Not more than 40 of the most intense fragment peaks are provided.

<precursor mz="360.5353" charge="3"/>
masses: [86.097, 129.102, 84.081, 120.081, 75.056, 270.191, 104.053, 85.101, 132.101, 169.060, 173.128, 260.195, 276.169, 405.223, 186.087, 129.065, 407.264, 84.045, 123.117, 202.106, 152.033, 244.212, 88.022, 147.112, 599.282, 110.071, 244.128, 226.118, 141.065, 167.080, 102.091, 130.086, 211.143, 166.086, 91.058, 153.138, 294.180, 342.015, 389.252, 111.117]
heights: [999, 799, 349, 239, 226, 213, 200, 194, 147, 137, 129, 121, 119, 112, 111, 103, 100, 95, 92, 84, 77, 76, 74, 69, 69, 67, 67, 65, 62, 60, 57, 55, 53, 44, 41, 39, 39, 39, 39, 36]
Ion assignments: y1 at 132.101, y2 at 260.195, y3 at 407.264, b2 at 186.087, y3-H2O at 389.252, b2-NH3 at 169.060, immonium Q-NH3 at 84.045, immonium K-NH3 at 84.081, immonium L/I at 86.097, immonium M at 104.053, immonium F at 120.081
Plausible peptides:
1) GQMDKIFKI (near certain, 98%)
Modified residues: none; Formula: C49H82N12O13S; Calculated monoisotopic mass: 1078.5845 Da; Error: -0.4 ppm; Share of listed intensity explained: 45%; Bonds covered: 4 of 8; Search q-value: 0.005; Source protein: Telomerase protein component 1 (TEP1, Q99973); Order not fixed by the main ion series: G1-Q2, M3-I6

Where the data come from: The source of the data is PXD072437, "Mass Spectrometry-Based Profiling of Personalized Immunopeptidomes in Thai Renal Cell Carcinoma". Source species: Homo sapiens. The sample: material: kidney tumour tissue; clinical group: renal cell carcinoma; extract: HLA class I immunopeptides (W6/32 immunoprecipitation); fraction: 6. Sample preparation did not include digestion with a protease. Spectrometer: Q Exactive HF.